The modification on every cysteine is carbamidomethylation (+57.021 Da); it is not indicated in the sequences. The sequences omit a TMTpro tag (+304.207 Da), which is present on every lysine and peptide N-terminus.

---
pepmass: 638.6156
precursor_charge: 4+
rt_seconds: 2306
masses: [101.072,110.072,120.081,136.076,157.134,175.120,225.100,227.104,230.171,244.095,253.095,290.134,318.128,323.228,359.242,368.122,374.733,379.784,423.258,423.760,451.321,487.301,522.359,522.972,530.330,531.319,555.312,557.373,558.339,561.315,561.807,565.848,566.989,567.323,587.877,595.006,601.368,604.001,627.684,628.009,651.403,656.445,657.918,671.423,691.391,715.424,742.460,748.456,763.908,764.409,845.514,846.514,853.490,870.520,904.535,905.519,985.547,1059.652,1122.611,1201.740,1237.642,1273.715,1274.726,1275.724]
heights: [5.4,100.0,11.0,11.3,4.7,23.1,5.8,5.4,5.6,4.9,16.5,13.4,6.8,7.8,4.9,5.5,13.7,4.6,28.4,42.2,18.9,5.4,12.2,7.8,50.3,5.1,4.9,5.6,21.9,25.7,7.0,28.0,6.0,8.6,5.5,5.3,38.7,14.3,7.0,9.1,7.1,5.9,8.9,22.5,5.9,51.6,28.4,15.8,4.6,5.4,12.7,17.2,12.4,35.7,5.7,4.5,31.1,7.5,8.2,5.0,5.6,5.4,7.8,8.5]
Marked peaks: 175.120 -> y1, 359.242 -> y3, 487.301 -> y4, 558.339 -> y5, 671.423 -> y6, 742.460 -> y7, 870.520 -> y8, 985.547 -> y9, 1122.611 -> y10, 561.807 -> y10++, 1237.642 -> y11, 1059.652 -> b7, 530.330 -> b7++, 565.848 -> b8++, 601.368 -> b9++, 715.424 -> b11++, 522.972 -> b12+++, 561.315 -> b13+++, 604.001 -> b14+++, 627.684 -> b15+++, 853.490 -> y8-NH3, 557.373 -> b2-NH3, 656.445 -> b3-NH3, 225.100 -> int. DH-CO, 244.095 -> int. DQ, 253.095 -> int. DH, 368.122 -> int. DHD, 101.072 -> Imm-Q, 110.072 -> Imm-H
Match: RIVITGDAALDHDQALAQAIR, 99%
Elemental formula: C104[13C]7H188N32[15N]2O34 | Explained intensity: 63% | Protein: Band 4.1-like protein 2 (Epb41l2, O70318) | Position in protein: 940-960 | Residues the ladder does not order: R1-D7, A19-I20

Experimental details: The material is from Mus musculus. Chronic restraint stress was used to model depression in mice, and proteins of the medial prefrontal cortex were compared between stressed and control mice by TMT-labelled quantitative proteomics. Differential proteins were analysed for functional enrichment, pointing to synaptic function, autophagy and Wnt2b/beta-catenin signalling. The sample: material: medial prefrontal cortex. The proteins had been digested by trypsin. Note that the instrument was Orbitrap Fusion Lumos.